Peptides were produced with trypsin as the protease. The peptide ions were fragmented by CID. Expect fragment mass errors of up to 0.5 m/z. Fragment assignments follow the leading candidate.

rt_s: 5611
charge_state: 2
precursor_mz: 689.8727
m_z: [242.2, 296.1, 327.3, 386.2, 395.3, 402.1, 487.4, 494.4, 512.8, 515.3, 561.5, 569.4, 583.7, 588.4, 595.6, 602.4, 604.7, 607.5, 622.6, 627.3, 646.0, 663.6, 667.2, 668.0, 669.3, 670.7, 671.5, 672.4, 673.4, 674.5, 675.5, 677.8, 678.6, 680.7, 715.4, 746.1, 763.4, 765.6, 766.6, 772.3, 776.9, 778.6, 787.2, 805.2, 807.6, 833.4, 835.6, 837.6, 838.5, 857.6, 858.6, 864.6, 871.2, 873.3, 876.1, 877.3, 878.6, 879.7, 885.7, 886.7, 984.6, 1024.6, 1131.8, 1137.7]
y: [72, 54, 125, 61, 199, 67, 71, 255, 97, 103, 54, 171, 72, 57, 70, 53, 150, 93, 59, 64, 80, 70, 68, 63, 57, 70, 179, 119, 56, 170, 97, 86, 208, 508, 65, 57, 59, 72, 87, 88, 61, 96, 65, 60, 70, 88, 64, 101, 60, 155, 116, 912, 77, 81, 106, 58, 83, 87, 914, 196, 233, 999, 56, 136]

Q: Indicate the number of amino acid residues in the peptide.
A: Residues: 13.

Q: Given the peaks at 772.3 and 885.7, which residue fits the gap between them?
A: gap=113.4; residue=leucine or isoleucine (L/I); residue mass=113.1

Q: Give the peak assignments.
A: [(242.2, "b3+"), (327.3, "a4+"), (395.3, "y3+"), (487.4, "a5+"), (494.4, "y4+"), (512.8, "y9++"), (515.3, "b5+"), (569.4, "y10++"), (607.5, "y5+"), (678.6, "y6+"), (680.7, "parent-H2O++"), (772.3, "b8+"), (807.6, "y7+"), (857.6, "a9+"), (864.6, "y8+"), (885.7, "b9+"), (886.7, "b9+ iso1"), (984.6, "b10+"), (1024.6, "y9+"), (1131.8, "b11+"), (1137.7, "y10+")]

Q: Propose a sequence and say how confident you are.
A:
- IGALC[Carbamidomethyl]GEAIVFTK 99%

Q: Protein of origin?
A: Aromatic amino acid beta-eliminating lyase (NWMN_1228, A0A0H3K8H1), residues 217 to 229.

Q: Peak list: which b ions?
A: b3, b5, b8, b9, b10 and b11.